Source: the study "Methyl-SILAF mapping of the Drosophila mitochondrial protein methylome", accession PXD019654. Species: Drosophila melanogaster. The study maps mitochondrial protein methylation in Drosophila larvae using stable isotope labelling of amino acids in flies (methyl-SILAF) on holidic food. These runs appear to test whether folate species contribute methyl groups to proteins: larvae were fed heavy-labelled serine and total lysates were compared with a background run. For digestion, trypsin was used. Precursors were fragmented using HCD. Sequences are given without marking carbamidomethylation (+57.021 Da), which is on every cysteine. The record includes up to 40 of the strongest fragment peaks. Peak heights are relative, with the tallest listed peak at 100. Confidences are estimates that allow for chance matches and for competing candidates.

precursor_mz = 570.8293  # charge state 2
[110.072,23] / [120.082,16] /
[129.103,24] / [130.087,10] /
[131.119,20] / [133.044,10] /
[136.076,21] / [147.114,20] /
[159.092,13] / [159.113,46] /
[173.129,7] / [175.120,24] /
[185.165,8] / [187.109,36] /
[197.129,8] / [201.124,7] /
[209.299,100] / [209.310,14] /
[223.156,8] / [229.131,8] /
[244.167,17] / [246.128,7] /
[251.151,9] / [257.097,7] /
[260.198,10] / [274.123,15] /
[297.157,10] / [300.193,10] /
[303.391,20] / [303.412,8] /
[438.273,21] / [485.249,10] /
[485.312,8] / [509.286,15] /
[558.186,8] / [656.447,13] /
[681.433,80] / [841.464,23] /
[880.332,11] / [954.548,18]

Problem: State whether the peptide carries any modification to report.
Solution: Negative.

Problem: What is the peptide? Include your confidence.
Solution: SVLCPVLQPK [0.99]

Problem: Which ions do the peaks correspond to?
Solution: {"y6": 681.433, "a2": 159.113, "b2": 187.109, "y1-H2O": 129.103, "y7": 841.464, "int PVLQ": 438.273, "y1": 147.114, "y8": 954.548, "y2": 244.167, "Imm-C(cam)": 133.044, "y1-NH3": 130.087, "b3": 300.193, "y4": 485.312}

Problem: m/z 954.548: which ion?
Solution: The peak at m/z 954.548 comes from y8, that is, the last 8 residues (LCPVLQPK), charge 1+.